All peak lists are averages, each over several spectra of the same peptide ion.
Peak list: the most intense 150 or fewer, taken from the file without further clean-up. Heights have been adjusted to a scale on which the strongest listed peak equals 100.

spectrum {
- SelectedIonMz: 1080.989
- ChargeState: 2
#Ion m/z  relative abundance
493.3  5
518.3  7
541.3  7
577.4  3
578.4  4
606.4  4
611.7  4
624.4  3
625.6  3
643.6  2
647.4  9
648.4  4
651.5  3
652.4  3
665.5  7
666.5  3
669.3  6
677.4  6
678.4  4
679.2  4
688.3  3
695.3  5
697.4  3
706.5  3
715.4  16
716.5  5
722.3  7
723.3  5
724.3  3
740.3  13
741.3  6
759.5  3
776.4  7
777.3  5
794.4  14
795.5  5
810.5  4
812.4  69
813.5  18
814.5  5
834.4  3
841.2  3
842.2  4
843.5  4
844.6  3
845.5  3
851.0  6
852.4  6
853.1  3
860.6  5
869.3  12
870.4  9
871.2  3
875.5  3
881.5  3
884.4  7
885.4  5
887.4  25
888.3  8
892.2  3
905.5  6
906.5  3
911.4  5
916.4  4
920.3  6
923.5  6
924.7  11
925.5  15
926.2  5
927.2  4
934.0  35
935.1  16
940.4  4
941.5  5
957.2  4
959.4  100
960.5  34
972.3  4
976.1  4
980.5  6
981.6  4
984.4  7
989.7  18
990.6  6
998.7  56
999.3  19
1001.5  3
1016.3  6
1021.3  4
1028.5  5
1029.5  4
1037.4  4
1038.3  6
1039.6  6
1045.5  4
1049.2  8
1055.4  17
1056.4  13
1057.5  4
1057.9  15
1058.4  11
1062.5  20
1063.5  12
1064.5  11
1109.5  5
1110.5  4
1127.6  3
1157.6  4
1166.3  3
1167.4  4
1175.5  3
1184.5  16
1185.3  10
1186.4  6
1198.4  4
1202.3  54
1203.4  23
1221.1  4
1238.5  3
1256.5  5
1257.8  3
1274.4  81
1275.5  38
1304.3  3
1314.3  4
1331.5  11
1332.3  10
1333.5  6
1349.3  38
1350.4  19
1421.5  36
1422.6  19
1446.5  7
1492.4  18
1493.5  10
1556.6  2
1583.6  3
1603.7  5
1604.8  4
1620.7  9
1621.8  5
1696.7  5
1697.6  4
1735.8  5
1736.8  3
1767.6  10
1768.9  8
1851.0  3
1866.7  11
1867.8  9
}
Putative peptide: YFDDQAFWEFPHLAVEF
Reliability: high
Close rivals: none found
Mods: none
Intensity explained: 58%
Cleavages seen: 13 of 16
Protein match: Blood group Rh(D) polypeptide (Rhd, O88298)
Identified fragments:
y8 959.4
y10 1274.4
y7 812.4
b9 1202.3
b10 1349.3
y10 isotope 1275.5
y11 1421.5
b15^2+ 934.0
y8 isotope 960.5
b7 887.4
b9 isotope 1203.4
y11 isotope 1422.6
y16^2+ 999.3
b10 isotope 1350.4
y7 isotope 813.5
y12 1492.4
b8-H2O 1055.4
y6 715.4
b9-H2O 1184.5
y7-H2O 794.4
b8-H2O isotope 1056.4
b6 740.3
b7-H2O 869.3
b10-H2O 1331.5
b15 1866.7
b14 1767.6
y12 isotope 1493.5
b10-H2O isotope 1332.3
b15 isotope 1867.8
y13 1620.7
b7 isotope 888.3
b11 1446.5
b6 isotope 741.3
y13 isotope 1621.8
b13 1696.7
y10-H2O 1256.5
y6 isotope 716.5
y14 1735.8
y7-H2O isotope 795.5
b13 isotope 1697.6
y14 isotope 1736.8
b12 1583.6

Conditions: The specimen is from Rattus norvegicus. Peptide fragmentation: CID. Fragment tolerance: 0.5 m/z.